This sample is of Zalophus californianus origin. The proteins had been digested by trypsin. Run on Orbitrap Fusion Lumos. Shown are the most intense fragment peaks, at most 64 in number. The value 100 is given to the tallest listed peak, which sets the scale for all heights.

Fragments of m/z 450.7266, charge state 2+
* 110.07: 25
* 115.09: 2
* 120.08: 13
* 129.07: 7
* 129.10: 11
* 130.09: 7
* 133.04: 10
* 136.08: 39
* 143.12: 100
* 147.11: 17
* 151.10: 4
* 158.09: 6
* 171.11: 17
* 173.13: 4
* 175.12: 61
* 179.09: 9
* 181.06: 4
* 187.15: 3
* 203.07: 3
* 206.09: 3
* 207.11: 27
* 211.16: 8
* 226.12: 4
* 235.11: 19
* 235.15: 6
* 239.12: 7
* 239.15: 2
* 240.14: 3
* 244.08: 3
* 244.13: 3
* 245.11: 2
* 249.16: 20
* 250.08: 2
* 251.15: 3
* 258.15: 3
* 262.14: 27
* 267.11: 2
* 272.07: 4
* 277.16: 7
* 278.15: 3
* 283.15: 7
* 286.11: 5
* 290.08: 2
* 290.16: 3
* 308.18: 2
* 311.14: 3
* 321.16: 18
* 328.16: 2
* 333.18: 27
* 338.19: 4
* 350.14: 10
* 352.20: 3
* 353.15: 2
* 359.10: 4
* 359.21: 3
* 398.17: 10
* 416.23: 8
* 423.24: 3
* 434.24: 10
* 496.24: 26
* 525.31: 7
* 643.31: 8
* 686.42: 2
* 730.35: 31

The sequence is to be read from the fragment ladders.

The neutral mass of the precursor (m/z 450.7266, 2+) is 899.439 Da.

y-ion series, C-terminus onward, starting at 19.018 (water plus a proton):
y1 147.11: +128.09 = K
y2 262.14: +115.03 = D
y3 333.18: +71.04 = A
y4 496.24: +163.06 = Y
y5 643.31: +147.07 = F
y6 730.35: +87.04 = S
Gap between the last y ion and the whole peptide (MH+): 170.10 = maybe A + V, or G + L/I; order not shown

b ladder from the N-terminus, baseline proton = 1.007:
b2 171.11: +170.10 = maybe A + V, or G + L/I; order not shown
b3 258.15: +87.04 = S

Together the steps give {170.10}SFYADK, with each open stretch written as its mass.

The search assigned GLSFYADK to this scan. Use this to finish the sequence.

170.10 = GL (calculated 170.106)
Peptide mass: 899.439 Da (calculated).

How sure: 99%
Ions assigned: 143.12 a2, 136.08 Imm-Y, 730.35 y6, 262.14 y2, 207.11 int. SF-CO, 333.18 y3, 496.24 y4, 235.11 int. SF, 171.11 b2, 147.11 y1, 120.08 Imm-F, 129.10 y1-H2O, 350.14 int. YAD, 398.17 int. SFY, 643.31 y5, 130.09 y1-NH3, 283.15 int. FY-CO, 311.14 int. FY, 258.15 b3, 240.14 b3-H2O, 244.13 y2-H2O, 245.11 y2-NH3